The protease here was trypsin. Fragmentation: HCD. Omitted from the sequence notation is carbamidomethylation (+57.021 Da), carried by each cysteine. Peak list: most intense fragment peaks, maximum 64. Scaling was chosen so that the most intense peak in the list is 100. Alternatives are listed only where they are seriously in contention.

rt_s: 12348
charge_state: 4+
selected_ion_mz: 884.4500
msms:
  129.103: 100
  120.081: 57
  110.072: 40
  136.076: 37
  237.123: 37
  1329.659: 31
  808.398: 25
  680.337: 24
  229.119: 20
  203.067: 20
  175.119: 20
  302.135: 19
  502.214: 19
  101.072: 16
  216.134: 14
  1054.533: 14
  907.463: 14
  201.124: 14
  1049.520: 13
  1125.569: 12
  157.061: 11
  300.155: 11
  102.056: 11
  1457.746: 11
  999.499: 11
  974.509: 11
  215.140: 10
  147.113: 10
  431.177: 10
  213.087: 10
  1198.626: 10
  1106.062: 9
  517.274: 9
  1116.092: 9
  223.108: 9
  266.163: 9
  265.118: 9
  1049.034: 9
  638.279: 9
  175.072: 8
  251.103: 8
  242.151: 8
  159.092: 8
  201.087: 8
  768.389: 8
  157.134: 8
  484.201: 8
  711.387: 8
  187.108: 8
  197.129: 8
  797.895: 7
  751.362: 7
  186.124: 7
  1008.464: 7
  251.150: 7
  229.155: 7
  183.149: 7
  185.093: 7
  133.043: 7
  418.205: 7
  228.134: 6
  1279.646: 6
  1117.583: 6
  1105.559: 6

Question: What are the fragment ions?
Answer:
101.072 immonium Q
102.056 immonium E
110.072 immonium H
120.081 immonium F
133.043 immonium C(cam)
136.076 immonium Y
175.072 a2
175.119 y1
186.124 internal-GK
187.108 internal-SV
201.087 internal-EA
201.124 internal-VE-CO
203.067 b2
216.134 internal-SK
228.134 internal-VQ
229.119 internal-VE
266.163 internal-HK
300.155 internal-VEA
302.135 b3
418.205 y3
431.177 b4
484.201 b5-H2O
502.214 b5
517.274 y4
680.337 y5
808.398 y6
907.463 y7
1054.533 y8
1105.559 y19^2
1106.062 y19^2 isotope
1125.569 y9
1279.646 y22^2
1329.659 y11
1457.746 y12

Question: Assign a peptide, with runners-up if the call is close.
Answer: SDVEAIFSKYGKIVGCSVHKGFAFVQYVNER, probability 0.99

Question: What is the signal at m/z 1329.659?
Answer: mz=1329.659; ion=y11; description=the last 11 residues (GFAFVQYVNER), charge 1+